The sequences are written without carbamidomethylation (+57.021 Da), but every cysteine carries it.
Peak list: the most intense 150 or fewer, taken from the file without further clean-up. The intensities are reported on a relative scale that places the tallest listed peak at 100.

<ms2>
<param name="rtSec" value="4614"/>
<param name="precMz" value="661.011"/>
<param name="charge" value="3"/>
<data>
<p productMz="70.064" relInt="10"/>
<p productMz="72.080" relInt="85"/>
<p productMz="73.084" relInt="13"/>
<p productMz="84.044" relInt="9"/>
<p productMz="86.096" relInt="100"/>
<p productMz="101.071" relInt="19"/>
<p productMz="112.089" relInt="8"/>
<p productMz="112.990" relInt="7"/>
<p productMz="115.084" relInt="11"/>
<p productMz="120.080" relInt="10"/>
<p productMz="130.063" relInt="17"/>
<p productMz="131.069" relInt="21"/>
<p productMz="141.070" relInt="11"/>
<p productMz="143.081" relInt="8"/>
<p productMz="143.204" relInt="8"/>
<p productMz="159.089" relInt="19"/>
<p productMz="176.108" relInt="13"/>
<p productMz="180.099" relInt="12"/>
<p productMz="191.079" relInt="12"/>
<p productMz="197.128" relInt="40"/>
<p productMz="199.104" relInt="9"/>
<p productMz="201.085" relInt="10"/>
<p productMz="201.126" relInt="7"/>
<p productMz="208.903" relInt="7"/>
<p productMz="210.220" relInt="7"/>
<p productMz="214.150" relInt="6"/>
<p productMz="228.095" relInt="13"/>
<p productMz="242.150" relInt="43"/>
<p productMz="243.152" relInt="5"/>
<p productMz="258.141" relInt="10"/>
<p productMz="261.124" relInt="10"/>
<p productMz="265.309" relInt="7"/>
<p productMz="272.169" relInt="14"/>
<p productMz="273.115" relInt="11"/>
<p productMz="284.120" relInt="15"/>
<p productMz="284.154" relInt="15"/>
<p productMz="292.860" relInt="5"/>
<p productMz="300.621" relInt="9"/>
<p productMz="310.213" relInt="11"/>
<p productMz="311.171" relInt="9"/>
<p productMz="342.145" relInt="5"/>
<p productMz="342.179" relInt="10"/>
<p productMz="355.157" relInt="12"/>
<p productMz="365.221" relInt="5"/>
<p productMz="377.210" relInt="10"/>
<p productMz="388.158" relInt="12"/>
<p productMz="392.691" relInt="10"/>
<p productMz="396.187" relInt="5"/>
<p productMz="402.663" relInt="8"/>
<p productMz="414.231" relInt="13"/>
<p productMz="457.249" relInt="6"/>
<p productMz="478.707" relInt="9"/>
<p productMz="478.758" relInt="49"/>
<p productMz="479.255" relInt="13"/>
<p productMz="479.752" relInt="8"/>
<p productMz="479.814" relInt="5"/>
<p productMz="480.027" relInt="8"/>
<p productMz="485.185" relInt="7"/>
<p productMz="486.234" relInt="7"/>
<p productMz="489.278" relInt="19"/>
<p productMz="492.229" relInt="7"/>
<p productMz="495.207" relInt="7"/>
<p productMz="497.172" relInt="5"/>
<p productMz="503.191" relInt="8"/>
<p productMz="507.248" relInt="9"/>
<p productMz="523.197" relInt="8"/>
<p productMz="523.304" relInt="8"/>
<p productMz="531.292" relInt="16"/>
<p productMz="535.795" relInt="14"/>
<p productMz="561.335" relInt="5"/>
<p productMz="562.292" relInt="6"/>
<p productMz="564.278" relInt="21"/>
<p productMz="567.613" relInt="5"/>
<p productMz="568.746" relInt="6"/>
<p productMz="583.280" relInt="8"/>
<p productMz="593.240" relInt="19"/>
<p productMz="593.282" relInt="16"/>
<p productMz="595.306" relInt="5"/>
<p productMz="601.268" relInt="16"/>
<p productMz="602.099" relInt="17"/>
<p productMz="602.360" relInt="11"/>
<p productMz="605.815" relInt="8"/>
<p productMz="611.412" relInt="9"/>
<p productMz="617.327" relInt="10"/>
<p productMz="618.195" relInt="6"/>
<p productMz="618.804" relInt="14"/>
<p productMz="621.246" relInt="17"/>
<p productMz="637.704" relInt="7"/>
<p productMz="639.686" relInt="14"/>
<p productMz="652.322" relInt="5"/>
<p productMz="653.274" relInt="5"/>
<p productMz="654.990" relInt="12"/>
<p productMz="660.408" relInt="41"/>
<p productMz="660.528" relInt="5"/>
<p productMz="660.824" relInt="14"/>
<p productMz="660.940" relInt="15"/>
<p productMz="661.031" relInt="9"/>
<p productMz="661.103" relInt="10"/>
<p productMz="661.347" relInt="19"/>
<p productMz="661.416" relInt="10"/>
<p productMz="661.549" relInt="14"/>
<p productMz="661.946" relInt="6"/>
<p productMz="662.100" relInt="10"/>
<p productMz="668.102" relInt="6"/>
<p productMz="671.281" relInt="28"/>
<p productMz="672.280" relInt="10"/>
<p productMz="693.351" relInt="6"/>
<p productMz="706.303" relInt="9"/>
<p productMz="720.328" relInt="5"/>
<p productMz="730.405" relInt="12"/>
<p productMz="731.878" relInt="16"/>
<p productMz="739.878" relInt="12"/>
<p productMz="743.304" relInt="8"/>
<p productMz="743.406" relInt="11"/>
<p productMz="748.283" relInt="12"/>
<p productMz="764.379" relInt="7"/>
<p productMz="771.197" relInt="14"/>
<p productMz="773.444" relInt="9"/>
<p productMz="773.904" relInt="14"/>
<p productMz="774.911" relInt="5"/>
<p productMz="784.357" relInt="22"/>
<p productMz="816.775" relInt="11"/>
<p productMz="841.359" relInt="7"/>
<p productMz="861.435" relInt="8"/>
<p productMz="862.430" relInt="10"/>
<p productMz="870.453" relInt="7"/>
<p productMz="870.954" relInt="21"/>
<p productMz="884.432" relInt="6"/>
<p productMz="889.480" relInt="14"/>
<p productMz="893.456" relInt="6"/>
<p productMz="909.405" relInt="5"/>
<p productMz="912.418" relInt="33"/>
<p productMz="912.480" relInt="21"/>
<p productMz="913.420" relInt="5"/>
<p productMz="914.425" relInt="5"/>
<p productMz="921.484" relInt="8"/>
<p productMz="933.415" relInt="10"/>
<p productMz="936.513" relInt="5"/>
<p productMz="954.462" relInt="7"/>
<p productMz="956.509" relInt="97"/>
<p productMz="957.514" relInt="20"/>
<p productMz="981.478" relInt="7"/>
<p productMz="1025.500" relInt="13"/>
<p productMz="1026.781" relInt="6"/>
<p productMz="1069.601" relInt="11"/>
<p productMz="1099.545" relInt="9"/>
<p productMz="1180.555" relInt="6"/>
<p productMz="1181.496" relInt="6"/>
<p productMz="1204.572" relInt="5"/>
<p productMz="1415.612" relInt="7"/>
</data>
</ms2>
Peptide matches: {"AAVPADGMQAIPEQLAATAR": "very likely"}
Modifications: none
Chemical formula: C84H141N25O28S
Share of listed intensity explained: 33%
Protein: FAD-dependent oxidoreductase (crtI, I3R2P9)
Position in protein: 195-214
Residues whose order the peaks leave open: P4-A10, P12-E13, A16-R20
Peaks accounted for: 70.06 P immonium | 72.08 V immonium | 73.08 V immonium iso1 | 84.04 E-H2O immonium | 86.10 L/I immonium | 101.07 Q immonium | 143.08 b2 | 242.15 b3 | 243.15 b3 iso1 | 355.16 internal PEQ | 478.76 y9++ | 489.28 y5 | 507.25 b6-H2O | 564.28 b7-H2O | 602.36 y6 | 730.41 y7 | 861.44 y17-H2O++ | 870.45 y17++ | 884.43 a10 | 912.42 b10 | 913.42 b10 iso1 | 914.43 b10 iso2 | 956.51 y9 | 957.51 y9 iso1 | 1025.50 b11 | 1069.60 y10

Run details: The sample was obtained from Haloferax mediterranei ATCC 33500. Recorded for this sample: strain: R-4 (ATCC 33500); material: membrane fraction (detergent micelles); genotype: wild type; treatment: anaerobic with 50 mM nitrate (denitrifying); time: 6 days anaerobic incubation; medium: 20% salt water with 0.5% yeast extract; extract: Triton X-100 solubilised membrane proteins; method: reversed-phase peptide LC, positive ESI QTOF, Auto MS/MS. Protease used: trypsin. The fragmentation method was CID.